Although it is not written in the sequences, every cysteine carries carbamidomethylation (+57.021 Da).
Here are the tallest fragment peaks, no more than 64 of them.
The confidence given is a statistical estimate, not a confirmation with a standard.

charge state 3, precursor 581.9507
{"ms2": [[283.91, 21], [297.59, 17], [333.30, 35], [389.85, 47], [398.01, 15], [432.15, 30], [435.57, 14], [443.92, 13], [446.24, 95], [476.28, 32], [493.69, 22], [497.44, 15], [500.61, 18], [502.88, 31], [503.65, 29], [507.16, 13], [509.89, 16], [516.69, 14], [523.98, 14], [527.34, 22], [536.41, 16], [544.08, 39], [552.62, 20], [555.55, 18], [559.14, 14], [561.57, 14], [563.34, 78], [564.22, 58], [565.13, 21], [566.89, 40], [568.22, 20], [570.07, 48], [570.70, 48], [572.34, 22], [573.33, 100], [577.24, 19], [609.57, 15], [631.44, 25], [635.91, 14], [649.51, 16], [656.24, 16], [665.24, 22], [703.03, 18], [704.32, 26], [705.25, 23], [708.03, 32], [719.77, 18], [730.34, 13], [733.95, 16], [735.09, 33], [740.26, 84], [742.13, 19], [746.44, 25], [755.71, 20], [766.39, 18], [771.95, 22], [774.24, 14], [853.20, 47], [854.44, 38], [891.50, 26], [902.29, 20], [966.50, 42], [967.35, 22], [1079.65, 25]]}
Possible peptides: {"DHGM(+15.99)HALIIYDDLSK": "99%"}
Mods: oxidation on M4; Elemental formula: C76H118N20O25S; Precursor mass error: +0.3 ppm; Explained intensity: 31%; Bond coverage: 8 of 14; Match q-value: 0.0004; Precursor neutral mass: 1742.830 Da
Assigned peaks: 297.59 b5²⁺, 333.30 b6²⁺, 389.85 b7²⁺, 446.24 b8²⁺, 502.88 b9²⁺, 577.24 y5, 665.24 b6, 740.26 y6, 746.44 y13²⁺, 755.71 b13²⁺, 853.20 y7, 891.50 b8, 966.50 y8, 967.35 y8+i, 1079.65 y9

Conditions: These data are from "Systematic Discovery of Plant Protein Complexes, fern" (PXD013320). Taxon: Ceratopteris richardii. Peptides were produced with trypsin as the protease. Mass spectrometer used: Orbitrap Fusion. Fragment masses are of low resolution, good to about 0.5 m/z.